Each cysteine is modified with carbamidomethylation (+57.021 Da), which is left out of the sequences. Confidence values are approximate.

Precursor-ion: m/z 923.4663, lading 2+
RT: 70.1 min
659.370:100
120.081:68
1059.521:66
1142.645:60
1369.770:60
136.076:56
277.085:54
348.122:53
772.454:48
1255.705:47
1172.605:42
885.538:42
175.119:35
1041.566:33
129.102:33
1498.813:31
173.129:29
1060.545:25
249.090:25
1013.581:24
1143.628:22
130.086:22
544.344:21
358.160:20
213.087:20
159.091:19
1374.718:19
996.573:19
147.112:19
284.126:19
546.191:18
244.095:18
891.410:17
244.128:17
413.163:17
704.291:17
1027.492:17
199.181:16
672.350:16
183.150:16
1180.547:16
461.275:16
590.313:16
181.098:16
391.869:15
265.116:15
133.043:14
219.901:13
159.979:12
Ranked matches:
1) M[Oxidation]EAENLEQLIDQK[Formyl]LK [90%]
PTMs: oxidation on M1 and formylation on K13
Molecular formula: C78H132N20O29S
Calculated mass: 1844.9190 Da
Precursor error: -0.5 ppm
Explained intensity: 45%
Cleavages seen: 9 of 14
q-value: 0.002
Protein's organism: Homo sapiens
Stretches of unproven order: M1-E2, N5-L6, E7-Q8, Q12-L14
Assignments: y(5) at 659.370, y(9) at 1142.645, y(11) at 1369.770, b(2) at 277.085, b(3) at 348.122, y(6) at 772.454, y(7) at 885.538, y(1)-H2O at 129.102, y(12) at 1498.813, a(2) at 249.090, y(1)-NH3 at 130.086, y(4) at 544.344, b(2)-CH4SO at 213.087, y(8)-NH3 at 996.573, y(1) at 147.112, b(4)-CH4SO at 413.163, b(6) at 704.291

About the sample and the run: Sample source (organism): Homo sapiens. Proteolysis: trypsin.